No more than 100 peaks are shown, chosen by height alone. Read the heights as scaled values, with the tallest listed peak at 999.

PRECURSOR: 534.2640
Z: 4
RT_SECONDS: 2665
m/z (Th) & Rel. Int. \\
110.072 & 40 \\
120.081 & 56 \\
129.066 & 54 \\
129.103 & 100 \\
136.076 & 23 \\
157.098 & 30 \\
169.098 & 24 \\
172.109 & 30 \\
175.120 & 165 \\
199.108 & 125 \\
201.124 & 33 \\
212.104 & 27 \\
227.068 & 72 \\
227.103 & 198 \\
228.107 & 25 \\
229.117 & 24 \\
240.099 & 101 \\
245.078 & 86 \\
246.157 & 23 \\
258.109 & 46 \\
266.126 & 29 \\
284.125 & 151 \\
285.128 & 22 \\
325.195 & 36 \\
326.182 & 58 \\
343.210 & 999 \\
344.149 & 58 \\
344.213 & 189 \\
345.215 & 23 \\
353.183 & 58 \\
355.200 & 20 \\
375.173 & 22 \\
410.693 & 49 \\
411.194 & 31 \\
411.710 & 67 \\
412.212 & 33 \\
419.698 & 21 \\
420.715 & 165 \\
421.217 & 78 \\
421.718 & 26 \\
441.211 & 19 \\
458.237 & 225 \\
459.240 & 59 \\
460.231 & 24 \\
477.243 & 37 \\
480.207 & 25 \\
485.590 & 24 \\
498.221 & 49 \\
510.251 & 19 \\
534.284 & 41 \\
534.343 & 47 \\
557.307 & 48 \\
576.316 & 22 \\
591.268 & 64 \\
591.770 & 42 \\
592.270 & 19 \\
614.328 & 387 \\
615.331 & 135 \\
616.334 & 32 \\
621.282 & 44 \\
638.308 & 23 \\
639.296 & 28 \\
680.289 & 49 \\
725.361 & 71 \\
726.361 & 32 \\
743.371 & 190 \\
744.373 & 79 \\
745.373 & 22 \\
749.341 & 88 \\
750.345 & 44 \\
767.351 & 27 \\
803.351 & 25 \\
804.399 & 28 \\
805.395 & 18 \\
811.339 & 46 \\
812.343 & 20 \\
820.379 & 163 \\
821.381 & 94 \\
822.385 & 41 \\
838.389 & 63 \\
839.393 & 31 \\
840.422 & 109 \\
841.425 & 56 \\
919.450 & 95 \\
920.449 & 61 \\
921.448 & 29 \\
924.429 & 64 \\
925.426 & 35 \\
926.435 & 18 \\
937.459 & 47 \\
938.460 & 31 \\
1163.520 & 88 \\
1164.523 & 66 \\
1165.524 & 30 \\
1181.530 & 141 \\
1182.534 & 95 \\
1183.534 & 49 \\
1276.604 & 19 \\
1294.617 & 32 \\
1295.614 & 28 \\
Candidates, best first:
* EQLMHQAVEDLPEGVDPAR - 99%
Chemical formula: C90H144N26O32S
Matched intensity: 90%
From protein: Villin-like protein (VILL, O15195)
Organism: Homo sapiens
Stretches of unproven order: E1-Q2, L3-H5, E9-D10
Identified fragments:
- y1, 175.120
- y2, 246.157
- y3, 343.210
- y3^2+, 172.109
- y4, 458.237
- y5, 557.307
- y6, 614.328
- y7, 743.371
- y8, 840.422
- y8^2+, 420.715
- b2, 258.109
- b5, 639.296
- b6, 767.351
- b7, 838.389
- b7^2+, 419.698
- b8, 937.459
- b10, 1181.530
- b10^2+, 591.268
- b11, 1294.617
- y3-NH3, 326.182
- y4-NH3, 441.211
- y7-H2O, 725.361
- y8-H2O^2+, 411.710
- b2-H2O, 240.099
- b3-H2O, 353.183
- b5-H2O, 621.282
- b6-H2O, 749.341
- b6-H2O^2+, 375.173
- b7-H2O, 820.379
- b7-H2O^2+, 410.693
- b8-H2O, 919.450
- b8-H2O^2+, 460.231
- b10-H2O, 1163.520
- b11-H2O, 1276.604
- internal GV-CO, 129.103
- internal GV, 157.098
- internal PA, 169.098
- internal PE-CO, 199.108
- internal VE-CO, 201.124
- internal ED-H2O, 227.068
- internal PE, 227.103
- internal VE, 229.117
- internal ED, 245.078
- internal HQ, 266.126
- internal PEG, 284.125
- internal VED, 344.149
- internal PEGVD, 498.221
- internal QLMH, 510.251
- imm H, 110.072
- internal PE M+1, 228.107
- internal PEG M+1, 285.128
- y3 M+1, 344.213
- y3 M+2, 345.215
- b7-H2O^2+ M+1, 411.194
- y8-H2O^2+ M+1, 412.212
- y8^2+ M+1, 421.217
- y8^2+ M+2, 421.718
- y4 M+1, 459.240
- b10^2+ M+1, 591.770
- b10^2+ M+2, 592.270
- y6 M+1, 615.331
- y6 M+2, 616.334
- y7-H2O M+1, 726.361
- y7 M+1, 744.373
- y7 M+2, 745.373
- b6-H2O M+1, 750.345
- b7-H2O M+1, 821.381
- b7-H2O M+2, 822.385
- b7 M+1, 839.393
- y8 M+1, 841.425
- b8-H2O M+1, 920.449
- b8-H2O M+2, 921.448
- b8 M+1, 938.460
- b10-H2O M+1, 1164.523
- b10-H2O M+2, 1165.524
- b10 M+1, 1182.534
- b10 M+2, 1183.534
- b11 M+1, 1295.614

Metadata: Taxon: Homo sapiens. The digest was prepared with trypsin. Peptides were fragmented with HCD.